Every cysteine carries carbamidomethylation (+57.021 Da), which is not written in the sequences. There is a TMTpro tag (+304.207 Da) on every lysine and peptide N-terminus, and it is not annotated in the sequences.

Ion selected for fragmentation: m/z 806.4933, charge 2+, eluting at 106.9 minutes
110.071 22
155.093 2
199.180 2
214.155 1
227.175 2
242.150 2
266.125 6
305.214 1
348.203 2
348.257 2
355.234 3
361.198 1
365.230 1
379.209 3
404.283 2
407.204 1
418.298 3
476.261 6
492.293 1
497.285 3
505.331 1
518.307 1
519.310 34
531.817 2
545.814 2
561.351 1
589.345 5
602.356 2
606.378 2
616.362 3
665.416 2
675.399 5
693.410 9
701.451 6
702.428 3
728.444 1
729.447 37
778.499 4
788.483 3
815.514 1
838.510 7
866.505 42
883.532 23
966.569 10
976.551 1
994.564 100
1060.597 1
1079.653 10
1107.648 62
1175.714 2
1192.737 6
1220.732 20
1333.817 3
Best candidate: VDPLHQLILLF
ID confidence: 99%
Elemental formula: C72[13C]7H127N15[15N]2O18
Monoisotopic mass: 1610.9721 Da
Backbone bonds with an ion: 9 of 10
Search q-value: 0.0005
Cleavage: one end was not made by the enzyme
Order not shown by the fragments: L10-F11
Labelled peaks: 110.071 is Imm-H | 199.180 is internal LI-CO | 214.155 is internal QL-CO | 227.175 is internal LI | 242.150 is internal QL | 266.125 is internal HQ | 305.214 is tag ion | 348.203 is internal PLH | 355.234 is internal QLI | 379.209 is internal LHQ | 404.283 is b1 | 476.261 is internal PLHQ | 492.293 is internal LHQL | 519.310 is b2 | 545.814 is b7-NH3 2+ | 589.345 is internal PLHQL | 602.356 is b8-NH3 2+ | 616.362 is b3 | 701.451 is a4 | 702.428 is internal PLHQLI | 729.447 is b4 | 838.510 is a5 | 866.505 is b5 | 883.532 is y7 | 966.569 is a6 | 976.551 is b6-H2O | 994.564 is b6 | 1079.653 is a7 | 1107.648 is b7 | 1192.737 is a8 | 1220.732 is b8 | 1333.817 is b9

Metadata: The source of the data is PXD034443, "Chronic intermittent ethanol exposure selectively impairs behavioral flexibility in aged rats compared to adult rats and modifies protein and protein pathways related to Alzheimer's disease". The sample was sourced from Rattus norvegicus. The sample: material: hippocampus; time: aged (70 weeks old at start); tmt mix: ethanol gavage and water gavage rats; fraction: 5. Protein digestion was performed with trypsin. Acquisition was done on Q Exactive HF.